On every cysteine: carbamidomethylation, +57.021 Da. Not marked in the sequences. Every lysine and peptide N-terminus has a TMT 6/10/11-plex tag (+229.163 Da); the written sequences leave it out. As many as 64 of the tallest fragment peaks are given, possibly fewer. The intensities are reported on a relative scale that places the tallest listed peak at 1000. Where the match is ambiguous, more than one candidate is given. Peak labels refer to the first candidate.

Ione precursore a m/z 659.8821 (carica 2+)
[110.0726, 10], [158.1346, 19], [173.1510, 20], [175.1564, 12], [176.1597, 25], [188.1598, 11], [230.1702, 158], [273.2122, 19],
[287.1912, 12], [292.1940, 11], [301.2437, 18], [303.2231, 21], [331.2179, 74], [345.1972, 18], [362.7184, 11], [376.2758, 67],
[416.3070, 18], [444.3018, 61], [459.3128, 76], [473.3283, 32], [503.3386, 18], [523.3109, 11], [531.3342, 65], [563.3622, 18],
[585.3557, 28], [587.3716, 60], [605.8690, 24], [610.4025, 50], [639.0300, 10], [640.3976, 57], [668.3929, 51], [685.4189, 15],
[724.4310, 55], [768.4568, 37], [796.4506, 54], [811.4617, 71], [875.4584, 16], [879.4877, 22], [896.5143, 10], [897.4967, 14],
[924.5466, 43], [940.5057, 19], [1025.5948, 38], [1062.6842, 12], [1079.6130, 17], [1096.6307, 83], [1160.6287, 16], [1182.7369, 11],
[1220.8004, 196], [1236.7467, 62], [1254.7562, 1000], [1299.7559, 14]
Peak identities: cleaved tag at 230.1702; y2-CH4SO at 459.3128; b1 at 331.2179; y5-CH4SO at 811.4617; y1 at 376.2758; b3 at 531.3342; b2 at 444.3018; y3-CH4SO at 587.3716; a4 at 640.3976; y4-CH4SO at 724.4310; b5 at 796.4506; b4 at 668.3929; y6-CH4SO at 924.5466; a5 at 768.4568; b6-CH4SO at 879.4877; a1 at 303.2231; a2 at 416.3070; a3 at 503.3386; y5 at 875.4584; y2 at 523.3109; immonium H at 110.0726
ID: TLSHQM[Oxidation]K
ID confidence: near certain
Not ruled out: none
Backbone bonds with an ion: 6 of 6
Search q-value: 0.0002
Precursor neutral mass: 1317.750 Da
Residues the ladder does not order: none

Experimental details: Species sampled: Staphylococcus aureus. Recorded for this sample: tmt mix: ticagrelor doses and temperatures (2D thermal proteome profiling). Enzymatic digestion was performed using trypsin. Acquisition was done on Q Exactive.